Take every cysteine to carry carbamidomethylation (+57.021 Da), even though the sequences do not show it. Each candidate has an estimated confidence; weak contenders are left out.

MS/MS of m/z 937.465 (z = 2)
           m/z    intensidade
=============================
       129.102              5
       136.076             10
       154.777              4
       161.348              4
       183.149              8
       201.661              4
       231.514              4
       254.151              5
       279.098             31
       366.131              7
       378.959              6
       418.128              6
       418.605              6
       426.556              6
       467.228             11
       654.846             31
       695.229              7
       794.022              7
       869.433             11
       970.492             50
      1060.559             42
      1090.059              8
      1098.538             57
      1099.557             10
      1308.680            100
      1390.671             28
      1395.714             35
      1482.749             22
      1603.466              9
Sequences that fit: {"YDLSSPIQTTSTLYER": "high"}
PTMs: none | Calculated monoisotopic mass: 1872.9105 Da | Explained intensity: 72% | Cleavages seen: 8 of 15 | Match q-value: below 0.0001
Interpreted peaks: Imm-Y 136.08, b2 279.10, y3 467.23, y11^2 654.85, y7 869.43, y8 970.49, y9 1098.54, y11 1308.68, b13-NH3 1390.67, y12 1395.71, y13 1482.75

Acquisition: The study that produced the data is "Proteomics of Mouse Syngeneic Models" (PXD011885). The sample was sourced from Mus musculus. Conditions of this sample: strain: F9; tumor type: teratocarcinoma; extract: membrane-enriched fraction. Digest: trypsin. Peptides were fragmented with HCD and the spectra were recorded on Q Exactive.